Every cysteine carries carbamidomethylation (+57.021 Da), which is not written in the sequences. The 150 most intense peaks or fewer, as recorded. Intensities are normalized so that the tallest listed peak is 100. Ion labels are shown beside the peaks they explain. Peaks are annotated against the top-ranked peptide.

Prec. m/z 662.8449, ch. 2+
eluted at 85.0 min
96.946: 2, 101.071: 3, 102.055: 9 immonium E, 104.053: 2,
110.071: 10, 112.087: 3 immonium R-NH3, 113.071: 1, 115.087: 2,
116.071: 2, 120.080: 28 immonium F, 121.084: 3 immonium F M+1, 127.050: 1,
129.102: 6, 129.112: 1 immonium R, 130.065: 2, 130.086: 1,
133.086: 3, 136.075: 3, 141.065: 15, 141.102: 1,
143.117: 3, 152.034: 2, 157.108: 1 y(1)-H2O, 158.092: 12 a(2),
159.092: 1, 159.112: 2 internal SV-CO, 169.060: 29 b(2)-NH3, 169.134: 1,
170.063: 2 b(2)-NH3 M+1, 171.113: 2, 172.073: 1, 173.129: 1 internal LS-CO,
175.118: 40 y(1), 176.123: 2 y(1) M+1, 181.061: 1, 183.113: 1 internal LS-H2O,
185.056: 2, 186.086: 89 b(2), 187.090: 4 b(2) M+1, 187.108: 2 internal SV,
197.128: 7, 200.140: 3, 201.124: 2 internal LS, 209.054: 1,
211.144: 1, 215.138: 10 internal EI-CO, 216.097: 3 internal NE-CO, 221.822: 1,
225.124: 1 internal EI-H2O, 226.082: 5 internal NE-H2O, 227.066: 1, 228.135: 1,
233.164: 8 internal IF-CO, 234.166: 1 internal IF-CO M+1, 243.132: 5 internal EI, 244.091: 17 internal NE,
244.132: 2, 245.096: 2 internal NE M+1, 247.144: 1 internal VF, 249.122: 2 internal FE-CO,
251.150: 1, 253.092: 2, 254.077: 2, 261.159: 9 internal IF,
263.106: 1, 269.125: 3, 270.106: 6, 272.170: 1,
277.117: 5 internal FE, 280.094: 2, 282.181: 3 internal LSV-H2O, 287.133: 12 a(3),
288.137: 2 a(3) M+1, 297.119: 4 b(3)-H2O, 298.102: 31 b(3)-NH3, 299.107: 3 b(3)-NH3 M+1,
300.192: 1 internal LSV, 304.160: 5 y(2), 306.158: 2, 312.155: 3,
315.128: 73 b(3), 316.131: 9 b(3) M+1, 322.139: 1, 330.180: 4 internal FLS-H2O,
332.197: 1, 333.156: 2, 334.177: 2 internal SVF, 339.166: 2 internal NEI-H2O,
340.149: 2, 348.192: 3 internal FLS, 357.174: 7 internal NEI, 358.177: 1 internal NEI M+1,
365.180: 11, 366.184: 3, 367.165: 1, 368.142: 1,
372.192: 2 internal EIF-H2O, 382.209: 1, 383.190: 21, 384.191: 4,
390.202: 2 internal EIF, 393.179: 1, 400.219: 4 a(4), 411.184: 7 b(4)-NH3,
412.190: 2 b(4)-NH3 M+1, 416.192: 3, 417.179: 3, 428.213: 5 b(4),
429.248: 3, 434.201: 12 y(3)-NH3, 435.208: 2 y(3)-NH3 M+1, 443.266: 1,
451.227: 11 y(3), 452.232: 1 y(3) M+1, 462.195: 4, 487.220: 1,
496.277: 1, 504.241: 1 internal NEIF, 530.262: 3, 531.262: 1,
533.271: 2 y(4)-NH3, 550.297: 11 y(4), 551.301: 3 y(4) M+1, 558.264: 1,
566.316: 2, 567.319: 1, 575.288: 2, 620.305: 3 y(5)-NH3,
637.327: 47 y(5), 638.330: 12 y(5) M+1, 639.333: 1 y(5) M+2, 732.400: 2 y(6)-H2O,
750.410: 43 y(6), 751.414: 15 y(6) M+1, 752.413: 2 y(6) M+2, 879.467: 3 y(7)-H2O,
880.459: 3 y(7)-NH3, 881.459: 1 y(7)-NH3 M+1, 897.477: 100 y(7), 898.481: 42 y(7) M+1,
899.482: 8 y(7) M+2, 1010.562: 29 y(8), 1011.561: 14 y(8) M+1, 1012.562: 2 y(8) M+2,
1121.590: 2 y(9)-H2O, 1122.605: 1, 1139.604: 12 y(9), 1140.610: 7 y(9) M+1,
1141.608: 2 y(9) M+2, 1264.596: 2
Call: ANEIFLSVFER [99%]
Calculated mass: 1323.6823 Da | Precursor error: -5.3 ppm | Bond coverage: 9 of 10 | Protein match: Fructose-1,6-bisphosphatase class 1 (fbp, A0A0K2GFZ5) | Protein's organism: Nitrospira moscoviensis | Neutral mass: 1323.675 Da | Residues the ladder does not order: A1-N2

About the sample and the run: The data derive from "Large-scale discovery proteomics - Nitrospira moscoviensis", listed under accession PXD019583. This one is from Nitrospira moscoviensis. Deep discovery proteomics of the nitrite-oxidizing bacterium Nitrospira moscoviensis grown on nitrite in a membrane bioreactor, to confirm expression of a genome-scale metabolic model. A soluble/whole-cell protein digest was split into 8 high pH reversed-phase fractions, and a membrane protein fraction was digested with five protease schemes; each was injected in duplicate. The peptides result from digestion with trypsin. Instrument = Q Exactive.